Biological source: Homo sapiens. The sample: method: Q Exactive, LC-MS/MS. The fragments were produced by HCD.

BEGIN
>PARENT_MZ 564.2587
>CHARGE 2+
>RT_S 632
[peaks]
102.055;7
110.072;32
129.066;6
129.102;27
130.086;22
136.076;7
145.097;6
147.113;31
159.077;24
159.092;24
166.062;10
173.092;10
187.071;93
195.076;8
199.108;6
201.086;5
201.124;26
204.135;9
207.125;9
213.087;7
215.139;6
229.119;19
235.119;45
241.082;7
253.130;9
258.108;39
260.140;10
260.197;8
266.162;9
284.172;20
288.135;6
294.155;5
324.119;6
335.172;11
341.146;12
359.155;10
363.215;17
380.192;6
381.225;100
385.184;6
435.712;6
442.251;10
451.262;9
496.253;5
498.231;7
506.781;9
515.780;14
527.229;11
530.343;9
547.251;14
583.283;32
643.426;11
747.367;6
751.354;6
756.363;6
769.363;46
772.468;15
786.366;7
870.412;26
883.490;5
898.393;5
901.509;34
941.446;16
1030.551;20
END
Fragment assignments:
Imm-H	110.07
y1-H2O	129.10
y1-NH3	130.09
internal AT-CO	145.10
y1	147.11
a2	159.08
Imm-W	159.09
internal AT	173.09
b2	187.07
internal Q(deam)A	201.09
internal PH-CO	207.13
internal DP	213.09
internal PH	235.12
b3-NH3	241.08
b3	258.11
internal TW-CO	260.14
y2-H2O	266.16
y2	284.17
internal TW	288.14
b4-H2O	341.15
b4	359.16
y3-H2O	363.22
y3	381.23
y6(2+)	385.18
y7(2+)	435.71
y4	496.25
b5-H2O	527.23
y5	583.28
y6-H2O	751.35
y6	769.36
y7	870.41
y8	941.45
Suggested sequence: GQ(deam)ATWSDPHK
Reliability: near certain
Monoisotopic mass: 1126.5043 Da; Backbone bonds with an ion: 8 of 9; Source protein: L-xylulose reductase (DCXR, Q7Z4W1); Measured neutral mass: 1126.503 Da